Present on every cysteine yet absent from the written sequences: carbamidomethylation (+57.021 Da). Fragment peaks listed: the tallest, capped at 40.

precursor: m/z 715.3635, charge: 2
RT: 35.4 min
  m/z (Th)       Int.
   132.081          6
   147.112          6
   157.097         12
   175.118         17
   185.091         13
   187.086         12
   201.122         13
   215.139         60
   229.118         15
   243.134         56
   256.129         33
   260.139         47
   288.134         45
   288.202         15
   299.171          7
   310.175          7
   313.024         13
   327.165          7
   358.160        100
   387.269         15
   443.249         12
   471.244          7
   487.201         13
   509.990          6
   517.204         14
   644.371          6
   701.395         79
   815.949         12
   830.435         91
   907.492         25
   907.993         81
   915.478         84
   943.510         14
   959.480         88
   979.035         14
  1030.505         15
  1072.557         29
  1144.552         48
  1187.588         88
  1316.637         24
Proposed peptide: IEDLEEGQQ[Deamidated]VIR
Reliability: toss-up, 60%
Competing matches: IEDLEEGQ[Deamidated]QVIR (toss-up, 40%)
Too few site-determining ions to place the modification firmly.
Fragment ions (best match): 175.118 [y1] | 288.202 [y2] | 387.269 [y3] | 644.371 [y5] | 701.395 [y6] | 830.435 [y7] | 959.480 [y8] | 1072.557 [y9] | 1187.588 [y10] | 1316.637 [y11] | 243.134 [b2] | 358.160 [b3] | 471.244 [b4] | 215.139 [a2] | 443.249 [a4] | 201.122 [int. DL-CO] | 229.118 [int. DL] | 487.201 [int. EDLE]

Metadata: Source species: Homo sapiens. The protein sample was treated with trypsin for digestion. Ion dissociation was performed by HCD.